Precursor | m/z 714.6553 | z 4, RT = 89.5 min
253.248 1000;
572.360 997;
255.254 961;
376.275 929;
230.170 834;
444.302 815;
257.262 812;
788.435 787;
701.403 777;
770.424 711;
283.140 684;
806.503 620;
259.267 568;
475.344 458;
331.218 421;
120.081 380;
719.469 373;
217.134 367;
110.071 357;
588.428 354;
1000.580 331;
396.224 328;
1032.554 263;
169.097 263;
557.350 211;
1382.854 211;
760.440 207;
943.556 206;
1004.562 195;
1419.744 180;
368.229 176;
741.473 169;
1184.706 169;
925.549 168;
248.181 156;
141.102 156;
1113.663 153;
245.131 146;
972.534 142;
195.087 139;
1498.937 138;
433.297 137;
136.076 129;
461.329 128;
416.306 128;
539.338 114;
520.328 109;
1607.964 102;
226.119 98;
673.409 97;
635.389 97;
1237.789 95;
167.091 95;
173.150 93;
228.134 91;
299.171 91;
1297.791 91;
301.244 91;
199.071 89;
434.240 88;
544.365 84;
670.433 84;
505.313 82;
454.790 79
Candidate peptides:
1) [+229.1629]-TIQESPFPANLMLALGHSMLVK[+229.1629] [almost certain, 99%]
Formula: C124[13C]8H217N29[15N]2O34S2 | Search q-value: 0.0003 | Protein: Phenylcoumaran benzylic ether reductase Betv6 (KIW84_024590, A0A9D5BCX8) | Protein's organism: Pisum sativum | Measured neutral mass: 2854.592 Da
Fragment assignments:
110.071  immonium H
120.081  immonium F
141.102  int(PA-CO)
167.091  int(GH-CO)
169.097  int(PA)
195.087  int(GH)
217.134  int(PF-CO)
228.134  int(NL)
230.170  cleaved tag
245.131  int(PF)
283.140  int(PAN)
299.171  int(ANL)
331.218  b1
376.275  y1
396.224  int(PANL)
416.306  a2
444.302  b2
475.344  y2
544.365  a3
572.360  b3
588.428  y3
673.409  a4
701.403  b4
719.469  y4
760.440  a5
770.424  b5-H2O
788.435  b5
806.503  y5
925.549  y6-H2O
943.556  y6
1000.580  y7
1004.562  a7
1032.554  b7
1113.663  y8
1184.706  y9
1297.791  y10

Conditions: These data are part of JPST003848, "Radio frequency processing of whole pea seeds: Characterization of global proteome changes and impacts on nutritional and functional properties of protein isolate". The sample comes from Lathyrus oleraceus subsp. oleraceus. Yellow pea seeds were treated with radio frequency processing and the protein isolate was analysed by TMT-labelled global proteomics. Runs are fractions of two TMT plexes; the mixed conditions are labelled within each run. Recorded for this sample: material: seed protein isolate. Digest: trypsin. The instrument used was Q Exactive.